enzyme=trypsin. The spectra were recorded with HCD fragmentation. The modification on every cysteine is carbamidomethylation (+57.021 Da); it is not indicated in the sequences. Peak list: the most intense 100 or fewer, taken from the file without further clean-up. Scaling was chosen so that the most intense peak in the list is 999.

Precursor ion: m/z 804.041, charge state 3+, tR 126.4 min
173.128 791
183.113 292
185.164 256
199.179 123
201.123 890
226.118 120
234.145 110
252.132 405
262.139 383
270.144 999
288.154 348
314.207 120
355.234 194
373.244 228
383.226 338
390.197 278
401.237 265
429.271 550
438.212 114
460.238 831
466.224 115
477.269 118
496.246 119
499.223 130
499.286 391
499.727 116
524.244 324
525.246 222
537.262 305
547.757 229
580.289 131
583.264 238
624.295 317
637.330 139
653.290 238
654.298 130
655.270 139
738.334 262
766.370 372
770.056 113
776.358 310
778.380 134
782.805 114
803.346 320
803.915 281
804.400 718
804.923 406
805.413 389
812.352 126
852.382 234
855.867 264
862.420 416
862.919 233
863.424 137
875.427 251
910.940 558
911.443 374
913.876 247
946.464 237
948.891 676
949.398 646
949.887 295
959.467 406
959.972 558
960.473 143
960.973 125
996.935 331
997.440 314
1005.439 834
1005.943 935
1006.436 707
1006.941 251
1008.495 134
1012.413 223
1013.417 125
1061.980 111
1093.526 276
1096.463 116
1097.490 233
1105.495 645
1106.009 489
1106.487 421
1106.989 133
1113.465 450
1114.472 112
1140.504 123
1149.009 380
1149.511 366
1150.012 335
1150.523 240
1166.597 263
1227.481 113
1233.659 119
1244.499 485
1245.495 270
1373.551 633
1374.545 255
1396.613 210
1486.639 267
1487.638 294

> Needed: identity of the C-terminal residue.
K, that is, lysine.

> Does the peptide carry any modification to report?
No reportable modification.

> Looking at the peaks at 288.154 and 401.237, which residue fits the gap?
That is a gap of 113.083, so it matches leucine or isoleucine (L/I) (residue mass 113.084).

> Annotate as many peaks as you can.
262.139: y2 +DK, 390.197: y3 +Q, 537.262: y4 +F, 624.295: y5 +S, 738.334: y6 +N, 852.382: y7 +N, 1012.413: y8 +C, 1113.465: y9 +T, 1244.499: y10 +M, 1373.551: y11 +E, 1486.639: y12 +L, 812.352: y13^2 +H, 855.867: y14^2 +S, 948.891: y16^2 +AD, 1005.439: y17^2 +L, 1061.980: y18^2 +I, 1105.495: y19^2 +S, 1149.009: y20^2 +S, 201.123: b2 +LS, 288.154: b3 +S, 401.237: b4 +I, 1166.597: b11, 1227.481: y10-NH3, 996.935: y17-NH3^2, 183.113: b2-H2O, 270.144: b3-H2O, 383.226: b4-H2O, 173.128: a2, 373.244: a4, 314.207: int SIL, 949.398: y16^2+i, 997.440: y17-NH3^2+i, 1005.943: y17^2+i, 1006.436: y17^2+2i, 1006.941: y17^2+3i, 1013.417: y8+i, 1114.472: y9+i, 1149.511: y20^2+i, 1150.012: y20^2+2i, 1150.523: y20^2+3i, 1245.495: y10+i, 1374.545: y11+i, 1487.638: y12+i

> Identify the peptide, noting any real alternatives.
LSSILADSHLEMTCNNSFQDK (confident, 99%)
Likely interfering peptide: IVDGMFAVCGVPESK [z=2] - 234.145: y2, 460.238: y4, 776.358: y7, 875.427: y8, 946.464: y9, 1093.526: y10, 1396.613: y13